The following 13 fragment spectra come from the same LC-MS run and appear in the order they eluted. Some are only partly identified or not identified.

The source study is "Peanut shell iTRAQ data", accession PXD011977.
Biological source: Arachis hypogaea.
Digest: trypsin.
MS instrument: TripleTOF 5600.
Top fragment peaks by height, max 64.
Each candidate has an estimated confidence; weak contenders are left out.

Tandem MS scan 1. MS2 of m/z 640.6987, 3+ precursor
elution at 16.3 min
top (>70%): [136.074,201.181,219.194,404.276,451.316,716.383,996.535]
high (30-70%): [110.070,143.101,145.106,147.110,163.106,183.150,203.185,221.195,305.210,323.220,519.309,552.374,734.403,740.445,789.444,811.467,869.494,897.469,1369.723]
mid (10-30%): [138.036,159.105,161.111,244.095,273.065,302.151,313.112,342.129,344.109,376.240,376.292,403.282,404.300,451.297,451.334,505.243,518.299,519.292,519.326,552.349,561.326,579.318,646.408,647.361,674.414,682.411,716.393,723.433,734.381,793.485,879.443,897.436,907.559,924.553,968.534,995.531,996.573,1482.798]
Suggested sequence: (itraq8)-VN(deam)QSYVIATSTK(itraq8)
Assignment confidence: 98%
Other possibilities: none in contention
Modified residues: an iTRAQ 8-plex tag on the N-terminus, deamidation on N2 and an iTRAQ 8-plex tag on K12
Molecular formula: C71[13C]14H142N20[15N]2O27
Intensity explained: 41%
Bonds covered: 10 of 11
Order not shown by the fragments: T9-S10
Labelled peaks: 451.316 -> y(1) | 552.374 -> y(2) | 740.445 -> y(4) | 811.467 -> y(5) | 924.553 -> y(6) | 404.276 -> b(1) | 519.309 -> b(2) | 647.361 -> b(3) | 734.403 -> b(4) | 897.469 -> b(5) | 996.535 -> b(6) | 723.433 -> y(4)-NH3 | 793.485 -> y(5)-H2O | 716.393 -> b(4)-H2O | 879.443 -> b(5)-H2O | 376.292 -> a(1) | 968.534 -> a(6) | 136.074 -> Imm-Y | 305.210 -> intact tag

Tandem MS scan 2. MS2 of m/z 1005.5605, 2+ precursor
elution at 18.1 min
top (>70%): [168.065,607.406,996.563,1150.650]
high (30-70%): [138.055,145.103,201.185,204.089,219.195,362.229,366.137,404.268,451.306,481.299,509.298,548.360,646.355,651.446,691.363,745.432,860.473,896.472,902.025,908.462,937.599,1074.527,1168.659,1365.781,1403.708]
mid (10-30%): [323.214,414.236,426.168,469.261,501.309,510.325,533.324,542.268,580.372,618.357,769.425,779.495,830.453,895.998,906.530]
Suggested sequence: (itraq8)-HFGVFNPDRSPK(itraq8) with an M+1 precursor
Assignment confidence: 40%
Other possibilities: (itraq8)-GFHVDVDLTDRK(itraq8) (prob. 15%)
Different peptides fit this precursor.
Labelled peaks (top candidate): 548.360 -> y(2) | 906.530 -> y(5) | 646.355 -> b(3) | 745.432 -> b(4) | 618.357 -> a(3) | 996.563 -> prec-NH3^2

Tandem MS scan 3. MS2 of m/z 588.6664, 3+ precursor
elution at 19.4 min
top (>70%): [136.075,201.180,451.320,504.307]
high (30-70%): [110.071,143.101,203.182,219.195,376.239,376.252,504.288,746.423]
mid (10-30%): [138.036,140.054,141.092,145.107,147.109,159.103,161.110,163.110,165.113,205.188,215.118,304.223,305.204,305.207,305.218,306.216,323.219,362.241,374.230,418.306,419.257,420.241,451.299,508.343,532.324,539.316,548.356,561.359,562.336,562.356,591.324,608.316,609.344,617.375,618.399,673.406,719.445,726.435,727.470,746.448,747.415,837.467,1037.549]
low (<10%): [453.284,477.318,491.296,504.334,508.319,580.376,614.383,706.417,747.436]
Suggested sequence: (itraq8)-AQLEYQFQK(itraq8) with an M+1 precursor
Assignment confidence: 95%
Other possibilities: none in contention
Modified residues: an iTRAQ 8-plex tag on the N-terminus and an iTRAQ 8-plex tag on K9
Molecular formula: C67[13C]14H127N19[15N]2O22
Intensity explained: 29%
Bonds covered: 5 of 8
Protein match: V-type proton ATPase subunit G (Ahy_B06g082336, A0A444YNC5)
Taxon: Arachis hypogaea
Order not shown by the fragments: L3-E4, Y5-Q6, F7-Q8
Labelled peaks: 451.320 -> y(1) | 726.435 -> y(3) | 376.252 -> b(1) | 504.307 -> b(2) | 746.423 -> b(4) | 1037.549 -> b(6) | 562.356 -> y(2)-NH3 | 837.467 -> y(4)-NH3 | 136.075 -> Imm-Y

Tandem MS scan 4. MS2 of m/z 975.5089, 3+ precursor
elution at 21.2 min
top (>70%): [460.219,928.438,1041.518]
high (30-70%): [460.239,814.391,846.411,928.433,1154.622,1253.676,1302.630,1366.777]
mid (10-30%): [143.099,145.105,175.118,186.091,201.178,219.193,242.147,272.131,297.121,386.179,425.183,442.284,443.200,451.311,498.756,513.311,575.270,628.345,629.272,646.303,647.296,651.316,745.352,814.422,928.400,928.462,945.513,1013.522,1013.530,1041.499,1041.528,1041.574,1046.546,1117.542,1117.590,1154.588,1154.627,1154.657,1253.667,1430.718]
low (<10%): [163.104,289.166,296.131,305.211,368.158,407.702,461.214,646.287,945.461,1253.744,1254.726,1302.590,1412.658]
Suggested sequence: (itraq8)-HADADNILVIQQGQATVTVAN(deam)GNNR
Assignment confidence: 98%
Other possibilities: none in contention
Modified residues: an iTRAQ 8-plex tag on the N-terminus and deamidation on N21
Molecular formula: C115[13C]7H202N39[15N]O43
Intensity explained: 48%
Bonds covered: 18 of 24
Order not shown by the fragments: H1-A2, A4-D5, G13-Q14, A15-T16, A20-N21, G22-N23
Labelled peaks: 175.118 -> y(1) | 289.166 -> y(2) | 460.219 -> y(4) | 646.287 -> y(6) | 745.352 -> y(7) | 846.411 -> y(8) | 945.461 -> y(9) | 1117.542 -> y(11) | 1302.630 -> y(13) | 1430.718 -> y(14) | 513.311 -> b(2) | 628.345 -> b(3) | 814.391 -> b(5) | 407.702 -> b(5)^2 | 928.438 -> b(6) | 1041.528 -> b(7) | 1154.622 -> b(8) | 1253.676 -> b(9) | 1366.777 -> b(10) | 272.131 -> y(2)-NH3 | 386.179 -> y(3)-NH3 | 443.200 -> y(4)-NH3 | 629.272 -> y(6)-NH3 | 1013.530 -> a(7) | 242.147 -> internal IQ | 305.211 -> intact tag

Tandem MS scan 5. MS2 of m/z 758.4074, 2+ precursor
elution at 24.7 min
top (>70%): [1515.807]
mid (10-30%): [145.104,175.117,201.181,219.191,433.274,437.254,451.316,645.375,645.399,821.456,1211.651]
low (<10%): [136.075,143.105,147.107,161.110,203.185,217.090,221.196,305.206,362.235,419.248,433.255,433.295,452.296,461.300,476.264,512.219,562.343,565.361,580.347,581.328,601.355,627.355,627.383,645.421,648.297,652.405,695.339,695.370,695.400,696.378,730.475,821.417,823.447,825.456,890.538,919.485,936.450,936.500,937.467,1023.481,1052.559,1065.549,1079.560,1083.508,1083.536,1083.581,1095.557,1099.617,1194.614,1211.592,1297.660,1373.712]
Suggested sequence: (itraq8)-QFN(deam)GLVDVYR
Assignment confidence: 95%
Other possibilities: none in contention
Modified residues: an iTRAQ 8-plex tag on the N-terminus and deamidation on N3
Molecular formula: C62[13C]7H106N17[15N]O20
Intensity explained: 19%
Bonds covered: 5 of 9
Order not shown by the fragments: G4-D7, V8-Y9
Labelled peaks: 175.117 -> y(1) | 437.254 -> y(3) | 821.456 -> y(7) | 1083.536 -> y(9) | 433.274 -> b(1) | 580.347 -> b(2) | 695.370 -> b(3) | 1079.560 -> b(7) | 1065.549 -> y(9)-H2O | 136.075 -> Imm-Y

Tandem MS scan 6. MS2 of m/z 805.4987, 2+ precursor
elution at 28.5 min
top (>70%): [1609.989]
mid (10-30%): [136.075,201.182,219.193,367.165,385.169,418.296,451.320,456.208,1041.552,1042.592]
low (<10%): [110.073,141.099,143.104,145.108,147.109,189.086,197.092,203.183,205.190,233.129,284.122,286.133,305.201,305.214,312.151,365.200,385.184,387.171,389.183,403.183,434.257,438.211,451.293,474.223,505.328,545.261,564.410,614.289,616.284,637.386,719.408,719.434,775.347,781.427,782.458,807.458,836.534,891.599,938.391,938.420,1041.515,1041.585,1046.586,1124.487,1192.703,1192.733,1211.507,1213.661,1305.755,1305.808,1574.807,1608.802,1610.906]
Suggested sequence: (itraq8)-ISVN(deam)DLVIK(itraq8)
Assignment confidence: 45%
Other possibilities: none in contention
Labelled peaks: 451.320 -> y(1) | 564.410 -> y(2) | 891.599 -> y(5) | 1192.703 -> y(8) | 418.296 -> b(1) | 505.328 -> b(2) | 719.434 -> b(4) | 1046.586 -> b(7) | 305.214 -> intact tag

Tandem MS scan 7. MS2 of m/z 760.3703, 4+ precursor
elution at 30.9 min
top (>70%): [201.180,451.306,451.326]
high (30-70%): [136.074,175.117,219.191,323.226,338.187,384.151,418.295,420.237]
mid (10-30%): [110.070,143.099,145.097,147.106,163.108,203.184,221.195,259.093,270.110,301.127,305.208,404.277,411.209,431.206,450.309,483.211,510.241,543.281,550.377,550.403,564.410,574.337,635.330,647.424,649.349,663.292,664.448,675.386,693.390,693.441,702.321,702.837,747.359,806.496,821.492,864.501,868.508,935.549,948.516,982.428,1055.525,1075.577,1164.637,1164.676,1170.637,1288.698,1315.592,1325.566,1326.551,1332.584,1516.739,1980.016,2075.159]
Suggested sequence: (itraq8)-VSTTIETGALGQSYPPSQGSFN(deam)GDYR with an M+1 precursor
Assignment confidence: 65%
Other possibilities: none in contention
Labelled peaks: 175.117 -> y(1) | 338.187 -> y(2) | 1325.566 -> y(12) | 663.292 -> y(12)^2 | 404.277 -> b(1) | 806.496 -> b(5) | 935.549 -> b(6) | 1164.637 -> b(9) | 675.386 -> b(4)-H2O | 1075.577 -> b(8)-H2O | 136.074 -> Imm-Y

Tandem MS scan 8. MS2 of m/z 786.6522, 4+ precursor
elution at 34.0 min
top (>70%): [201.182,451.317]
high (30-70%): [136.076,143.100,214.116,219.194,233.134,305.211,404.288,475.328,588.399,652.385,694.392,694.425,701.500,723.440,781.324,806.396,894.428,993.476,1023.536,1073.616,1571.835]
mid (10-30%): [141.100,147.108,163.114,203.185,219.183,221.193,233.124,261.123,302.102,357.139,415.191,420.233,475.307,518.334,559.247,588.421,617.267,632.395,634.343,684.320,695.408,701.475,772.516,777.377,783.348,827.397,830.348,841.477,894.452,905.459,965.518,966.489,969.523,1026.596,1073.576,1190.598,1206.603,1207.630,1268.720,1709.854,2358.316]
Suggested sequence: (itraq8)-GSDC(cam)GIVNVNIPTN(deam)GAEIGGAFGGEK(itraq8) with an M+1 precursor
Assignment confidence: 75%
Other possibilities: (itraq8)-GSDC(cam)GIVNVN(deam)IPTNGAEIGGAFGGEK(itraq8) with an M+1 precursor (prob. 10%); (itraq8)-GSDC(cam)GIVNVNIPTNGAEIGGAFGGEK(itraq8) with an M+2 precursor (prob. 5%)
Either deamidation, or the instrument picked a heavier isotope.
Labelled peaks (top candidate): 451.317 -> y(1) | 694.392 -> y(4) | 841.477 -> y(5) | 969.523 -> y(7) | 1709.854 -> y(15) | 894.428 -> b(6) | 1206.603 -> b(9) | 305.211 -> intact tag

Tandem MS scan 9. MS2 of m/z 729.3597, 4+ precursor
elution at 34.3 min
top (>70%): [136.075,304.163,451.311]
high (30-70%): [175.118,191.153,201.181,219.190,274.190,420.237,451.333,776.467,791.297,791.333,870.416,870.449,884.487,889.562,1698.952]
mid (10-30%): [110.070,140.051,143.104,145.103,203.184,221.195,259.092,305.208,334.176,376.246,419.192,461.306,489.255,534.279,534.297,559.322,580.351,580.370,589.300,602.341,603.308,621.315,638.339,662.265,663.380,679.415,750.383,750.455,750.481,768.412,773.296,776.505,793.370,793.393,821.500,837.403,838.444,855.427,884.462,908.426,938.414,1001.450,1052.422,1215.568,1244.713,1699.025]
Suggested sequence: (itraq8)-AFN(deam)STLPEHTINVNYDGFAEDVR
Assignment confidence: 30%
Other possibilities: (itraq8)-AFNSTLPEHTINVNYDGFAEDVR with an M+1 precursor (prob. 5%)
Either deamidation, or the instrument picked a heavier isotope.
Labelled peaks (top candidate): 175.118 -> y(1) | 274.190 -> y(2) | 589.300 -> y(5) | 793.393 -> y(7) | 908.426 -> y(8) | 376.246 -> b(1) | 638.339 -> b(3) | 621.315 -> b(3)-NH3 | 750.383 -> b(11)-NH3^2 | 110.070 -> Imm-H | 136.075 -> Imm-Y

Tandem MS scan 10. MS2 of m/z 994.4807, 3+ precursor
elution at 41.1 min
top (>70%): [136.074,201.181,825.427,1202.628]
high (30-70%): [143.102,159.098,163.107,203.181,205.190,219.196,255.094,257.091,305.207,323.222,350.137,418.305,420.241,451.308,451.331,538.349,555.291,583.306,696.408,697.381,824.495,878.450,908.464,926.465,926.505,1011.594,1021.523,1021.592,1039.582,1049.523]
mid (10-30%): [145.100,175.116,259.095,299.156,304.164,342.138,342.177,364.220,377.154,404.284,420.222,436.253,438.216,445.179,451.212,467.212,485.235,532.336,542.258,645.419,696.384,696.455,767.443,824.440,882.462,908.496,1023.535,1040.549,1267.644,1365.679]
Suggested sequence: (itraq8)-DYLETLYYGEYMN(-nh3)SGAGAGTSK(itraq8)
Assignment confidence: 70%
Other possibilities: none in contention
Labelled peaks: 538.349 -> y(2) | 696.408 -> y(4) | 767.443 -> y(5) | 1267.644 -> y(11) | 420.241 -> b(1) | 583.306 -> b(2) | 696.384 -> b(3) | 825.427 -> b(4) | 926.465 -> b(5) | 1039.582 -> b(6) | 1202.628 -> b(7) | 1365.679 -> b(8) | 908.464 -> b(5)-H2O | 136.074 -> Imm-Y

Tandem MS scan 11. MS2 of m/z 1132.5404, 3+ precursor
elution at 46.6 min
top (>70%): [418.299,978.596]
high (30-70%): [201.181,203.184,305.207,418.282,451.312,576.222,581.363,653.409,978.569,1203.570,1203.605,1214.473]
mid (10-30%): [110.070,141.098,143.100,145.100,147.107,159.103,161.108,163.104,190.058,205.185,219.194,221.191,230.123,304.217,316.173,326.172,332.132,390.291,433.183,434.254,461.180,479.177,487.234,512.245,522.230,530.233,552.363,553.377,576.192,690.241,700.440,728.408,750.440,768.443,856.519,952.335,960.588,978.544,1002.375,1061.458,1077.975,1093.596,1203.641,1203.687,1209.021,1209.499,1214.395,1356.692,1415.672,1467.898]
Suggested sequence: (itraq8)-LYFQTMDPDHEDN(-nh3)FDFDPLDTTK(itraq8)
Assignment confidence: 35%
Other possibilities: none in contention
Labelled peaks: 451.312 -> y(1) | 552.363 -> y(2) | 653.409 -> y(3) | 768.443 -> y(4) | 978.569 -> y(6) | 1093.596 -> y(7) | 418.299 -> b(1) | 581.363 -> b(2) | 1203.605 -> b(7) | 1415.672 -> b(9) | 1209.499 -> b(17)^2 | 750.440 -> y(4)-H2O | 700.440 -> a(3) | 110.070 -> Imm-H

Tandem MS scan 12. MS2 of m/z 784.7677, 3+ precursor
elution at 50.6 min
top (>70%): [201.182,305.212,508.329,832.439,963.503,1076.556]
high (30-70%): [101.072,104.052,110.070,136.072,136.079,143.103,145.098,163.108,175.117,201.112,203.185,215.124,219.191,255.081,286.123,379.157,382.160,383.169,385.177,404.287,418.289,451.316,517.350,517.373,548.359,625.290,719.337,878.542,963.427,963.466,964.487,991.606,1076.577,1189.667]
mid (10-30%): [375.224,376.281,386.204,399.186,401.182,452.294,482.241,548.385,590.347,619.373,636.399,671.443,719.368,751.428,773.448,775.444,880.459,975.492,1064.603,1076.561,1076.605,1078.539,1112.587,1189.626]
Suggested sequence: (itraq8)-PSDDLMLLVALDEQGK(itraq8)
Assignment confidence: 99%
Other possibilities: none in contention
Modified residues: an iTRAQ 8-plex tag on the N-terminus and an iTRAQ 8-plex tag on K16
Molecular formula: C89[13C]14H174N24[15N]2O33S
Intensity explained: 23%
Bonds covered: 9 of 15
Protein match: DUF5110 domain-containing protein (Ahy_Scaffold1g107315, A0A444WVB5)
Taxon: Arachis hypogaea
Order not shown by the fragments: P1-D4, A10-L11, D12-E13, Q14-G15
Labelled peaks: 451.316 -> y(1) | 636.399 -> y(3) | 880.459 -> y(5) | 1064.603 -> y(7) | 719.337 -> b(4) | 832.439 -> b(5) | 963.466 -> b(6) | 1076.561 -> b(7) | 1189.626 -> b(8) | 619.373 -> y(3)-NH3 | 101.072 -> Imm-Q | 104.052 -> Imm-M | 305.212 -> intact tag

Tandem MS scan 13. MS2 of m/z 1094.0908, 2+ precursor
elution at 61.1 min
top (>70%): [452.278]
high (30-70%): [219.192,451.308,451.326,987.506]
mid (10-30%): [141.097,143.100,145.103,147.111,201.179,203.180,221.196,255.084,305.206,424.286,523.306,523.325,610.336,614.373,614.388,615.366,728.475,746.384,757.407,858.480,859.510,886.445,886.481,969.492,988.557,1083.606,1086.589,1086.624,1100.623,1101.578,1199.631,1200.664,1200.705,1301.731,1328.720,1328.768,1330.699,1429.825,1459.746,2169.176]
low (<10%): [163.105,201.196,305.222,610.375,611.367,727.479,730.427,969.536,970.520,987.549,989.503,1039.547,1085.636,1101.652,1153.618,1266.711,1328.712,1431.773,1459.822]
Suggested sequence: (itraq8)-FASFETIVEMIYK(itraq8) with an M+1 precursor
Assignment confidence: 90%
Other possibilities: none in contention
Modified residues: an iTRAQ 8-plex tag on the N-terminus and an iTRAQ 8-plex tag on K13
Molecular formula: C89[13C]14H160N20[15N]2O27S
Intensity explained: 35%
Bonds covered: 11 of 12
Protein match: Mitochondrial phosphate carrier protein (Ahy_B06g084556, A0A444YS77)
Taxon: Arachis hypogaea
Order not shown by the fragments: S3-F4
Labelled peaks: 451.326 -> y(1) | 614.388 -> y(2) | 727.479 -> y(3) | 987.549 -> y(5) | 1086.624 -> y(6) | 452.278 -> b(1) | 523.325 -> b(2) | 757.407 -> b(4) | 886.445 -> b(5) | 987.506 -> b(6) | 1328.712 -> b(9) | 1459.746 -> b(10) | 969.536 -> y(5)-H2O | 970.520 -> y(5)-NH3 | 969.492 -> b(6)-H2O | 424.286 -> a(1) | 988.557 -> y(5) M+1